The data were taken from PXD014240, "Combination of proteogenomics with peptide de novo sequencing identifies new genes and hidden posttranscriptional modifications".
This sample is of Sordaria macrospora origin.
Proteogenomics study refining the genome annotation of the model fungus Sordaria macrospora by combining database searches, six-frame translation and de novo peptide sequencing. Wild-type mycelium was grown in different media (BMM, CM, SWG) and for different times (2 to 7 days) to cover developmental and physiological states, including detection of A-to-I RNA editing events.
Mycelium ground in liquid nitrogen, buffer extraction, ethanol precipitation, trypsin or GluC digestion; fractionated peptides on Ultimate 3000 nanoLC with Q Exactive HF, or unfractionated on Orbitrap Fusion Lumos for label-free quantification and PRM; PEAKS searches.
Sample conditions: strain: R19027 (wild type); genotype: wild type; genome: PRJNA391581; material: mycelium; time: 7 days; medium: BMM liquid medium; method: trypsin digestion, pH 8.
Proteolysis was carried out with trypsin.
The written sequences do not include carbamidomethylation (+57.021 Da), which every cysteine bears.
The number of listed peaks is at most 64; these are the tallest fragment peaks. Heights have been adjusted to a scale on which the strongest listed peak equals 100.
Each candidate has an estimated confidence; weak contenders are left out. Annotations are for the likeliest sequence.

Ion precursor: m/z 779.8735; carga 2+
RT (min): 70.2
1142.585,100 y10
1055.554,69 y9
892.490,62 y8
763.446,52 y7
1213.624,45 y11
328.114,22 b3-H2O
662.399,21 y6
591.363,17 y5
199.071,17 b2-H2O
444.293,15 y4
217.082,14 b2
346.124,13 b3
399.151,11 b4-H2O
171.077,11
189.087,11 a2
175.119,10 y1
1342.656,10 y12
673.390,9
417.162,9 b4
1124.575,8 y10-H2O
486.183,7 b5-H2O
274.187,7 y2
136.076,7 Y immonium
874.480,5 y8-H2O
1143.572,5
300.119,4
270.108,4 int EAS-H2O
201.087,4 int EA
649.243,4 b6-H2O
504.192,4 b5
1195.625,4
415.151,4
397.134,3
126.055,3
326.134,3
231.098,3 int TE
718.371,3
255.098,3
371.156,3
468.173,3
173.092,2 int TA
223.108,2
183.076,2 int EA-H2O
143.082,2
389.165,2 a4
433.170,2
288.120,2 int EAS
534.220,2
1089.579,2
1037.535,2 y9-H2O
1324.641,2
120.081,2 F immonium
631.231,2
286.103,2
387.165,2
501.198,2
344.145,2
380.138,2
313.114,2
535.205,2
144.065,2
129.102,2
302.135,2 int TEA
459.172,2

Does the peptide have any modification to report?
Yes, deamidation on N1.

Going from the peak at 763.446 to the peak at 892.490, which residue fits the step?
A gap of 129.044 fits glutamate (E), residue mass 129.043.

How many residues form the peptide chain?
Residue count: 14.

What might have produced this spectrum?
N[Deamidated]TEASYETAFGIVR
Confidence: confident, 99%

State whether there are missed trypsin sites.
No site was missed.

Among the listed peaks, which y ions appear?
y1, y2, y4, y5, y6, y7, y8, y9, y10, y11 and y12.

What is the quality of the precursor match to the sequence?
The theoretical m/z is 779.8728, which gives an error of +0.9 ppm.

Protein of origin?
Alpha-mannosidase (SMACR_00353, A0A8S8ZHH8), residues 855 to 868.